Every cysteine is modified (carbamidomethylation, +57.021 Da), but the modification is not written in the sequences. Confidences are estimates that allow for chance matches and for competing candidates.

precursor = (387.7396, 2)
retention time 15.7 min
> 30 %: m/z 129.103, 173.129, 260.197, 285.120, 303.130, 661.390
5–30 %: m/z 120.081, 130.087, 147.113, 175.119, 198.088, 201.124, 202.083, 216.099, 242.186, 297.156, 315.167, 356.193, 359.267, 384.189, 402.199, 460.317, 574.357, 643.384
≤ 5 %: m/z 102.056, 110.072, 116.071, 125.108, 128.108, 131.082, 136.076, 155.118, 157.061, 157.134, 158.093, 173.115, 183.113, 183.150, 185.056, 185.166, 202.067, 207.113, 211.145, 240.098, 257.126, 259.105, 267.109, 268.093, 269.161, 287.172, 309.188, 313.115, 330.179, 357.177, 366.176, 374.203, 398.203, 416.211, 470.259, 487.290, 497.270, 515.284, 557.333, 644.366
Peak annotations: y1 at 147.113 | y2 at 260.197 | y3 at 359.267 | y4 at 460.317 | y5 at 574.357 | y6 at 661.390 | b2 at 201.124 | b3 at 315.167 | b4 at 416.211 | b5 at 515.284 | y1-18 at 129.103 | y1-17 at 130.087 | y2-18 at 242.186 | y5-17 at 557.333 | y6-18 at 643.384 | y6-17 at 644.366 | b2-18 at 183.113 | b3-18 at 297.156 | b4-18 at 398.203 | b5-18 at 497.270 | a2 at 173.129 | a3 at 287.172 | a5 at 487.290 | int(NT-18) at 198.088 | int(SN) at 202.083 | int(NT) at 216.099 | int(SNT-18) at 285.120 | int(SNT) at 303.130 | int(SNTV) at 402.199
Rank 1: ISNTVLK, confident, 98%
Modified residues: none
Mass error: -0.1 ppm
Share of listed intensity explained: 79%
Residues the ladder does not order: none

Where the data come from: Proteins were subjected to digestion with trypsin. Which instrument and fragmentation? Q Exactive HF and HCD.